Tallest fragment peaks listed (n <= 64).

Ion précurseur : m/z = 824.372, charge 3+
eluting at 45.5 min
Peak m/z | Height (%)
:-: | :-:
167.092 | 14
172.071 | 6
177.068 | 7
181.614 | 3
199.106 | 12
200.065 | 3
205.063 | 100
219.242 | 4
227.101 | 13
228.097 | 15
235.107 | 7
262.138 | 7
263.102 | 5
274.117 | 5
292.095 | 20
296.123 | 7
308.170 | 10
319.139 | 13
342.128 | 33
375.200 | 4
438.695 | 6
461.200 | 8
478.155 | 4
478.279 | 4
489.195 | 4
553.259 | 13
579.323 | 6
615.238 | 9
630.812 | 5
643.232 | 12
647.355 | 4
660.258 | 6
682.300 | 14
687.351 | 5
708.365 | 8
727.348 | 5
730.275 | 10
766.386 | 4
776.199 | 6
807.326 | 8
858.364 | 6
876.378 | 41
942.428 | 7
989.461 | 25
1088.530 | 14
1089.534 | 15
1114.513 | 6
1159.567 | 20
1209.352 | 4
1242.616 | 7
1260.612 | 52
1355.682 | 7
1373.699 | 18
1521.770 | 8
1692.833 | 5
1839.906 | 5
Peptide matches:
1. M[+15.9949]GSPEDFGNFITAVIH[+57.0215]EGSFDK (good)
Elemental formula: C109H159N27O37S
Monoisotopic mass: 2470.1111 Da
Protein: L-glutamate gamma-semialdehyde dehydrogenase (Fjoh_1753, A5FJ30)
Location: 356-377
Protein's organism: Flavobacterium johnsoniae
Precursor neutral mass: 2470.094 Da
Peak annotations: y2 at 262.138; y5 at 553.259; y6 at 682.300; y7 at 876.378; y7++ at 438.695; y8 at 989.461; y9 at 1088.530; y10 at 1159.567; y11 at 1260.612; y11++ at 630.812; y12 at 1373.699; y12++ at 687.351; y19+++ at 727.348; b2 at 205.063; b3 at 292.095; y7-H2O at 858.364; y12-H2O at 1355.682; b3-CH4SO at 228.097; a2 at 177.068; int GN at 172.071; int PE-CO at 199.106; int PE at 227.101; int SF at 235.107; int DF at 263.102; int IH[+57.0215] at 308.170; int FGN at 319.139; int PED at 342.128; int NFI at 375.200; int PEDF at 489.195; int PEDFGN at 660.258; y9 isotope at 1089.534

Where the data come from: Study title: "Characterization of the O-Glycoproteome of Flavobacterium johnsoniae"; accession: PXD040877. The sample was taken from Flavobacterium johnsoniae UW101. Conditions of this sample: strain: UW101; material: soluble fraction; extract: SDS-PAGE gel bands, trypsin digest. The digest was prepared with trypsin. Data were collected on Orbitrap Fusion Lumos.